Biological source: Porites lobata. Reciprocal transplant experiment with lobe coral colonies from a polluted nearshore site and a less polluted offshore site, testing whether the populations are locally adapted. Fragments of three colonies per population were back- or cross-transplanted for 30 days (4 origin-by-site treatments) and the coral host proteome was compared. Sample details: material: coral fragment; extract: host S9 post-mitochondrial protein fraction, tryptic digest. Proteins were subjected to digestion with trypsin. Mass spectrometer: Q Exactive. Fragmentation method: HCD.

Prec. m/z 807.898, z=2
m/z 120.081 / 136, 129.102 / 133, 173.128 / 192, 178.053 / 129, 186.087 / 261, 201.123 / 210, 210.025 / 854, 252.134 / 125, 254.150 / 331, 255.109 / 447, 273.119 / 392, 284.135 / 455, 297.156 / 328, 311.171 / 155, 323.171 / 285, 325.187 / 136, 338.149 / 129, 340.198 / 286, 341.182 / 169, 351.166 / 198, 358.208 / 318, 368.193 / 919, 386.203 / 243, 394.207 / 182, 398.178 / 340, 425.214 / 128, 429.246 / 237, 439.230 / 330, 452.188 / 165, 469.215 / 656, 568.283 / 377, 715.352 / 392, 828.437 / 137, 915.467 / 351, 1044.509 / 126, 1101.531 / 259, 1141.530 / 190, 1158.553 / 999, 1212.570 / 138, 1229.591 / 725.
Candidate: GGASLAGGESLFVANHQ (confident)
Formula: C69H107N21O24 | Monoisotopic mass: 1613.7798 Da | Matched intensity: 70% | Bond coverage: 13 of 16 | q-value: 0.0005 | Protein match: Fructose-bisphosphate aldolase (PLOB_00017641, A0ABN8NH48) | Position in protein: 342-358 | Precursor neutral mass: 1613.781 Da | Residues whose order the peaks leave open: G1-A3, H16-Q17
Explained peaks: {"120.081": "immonium F", "173.128": "int SL-28", "186.087": "b3", "201.123": "int SL", "255.109": "b4-18", "273.119": "b4", "284.135": "y2", "358.208": "a5", "368.193": "b5-18", "386.203": "b5", "398.178": "y3", "439.230": "b6-18", "452.188": "y4-17", "469.215": "y4", "568.283": "y5", "715.352": "y6", "828.437": "y7", "915.467": "y8", "1044.509": "y9", "1101.531": "y10", "1141.530": "y11-17", "1158.553": "y11", "1212.570": "y12-17", "1229.591": "y12"}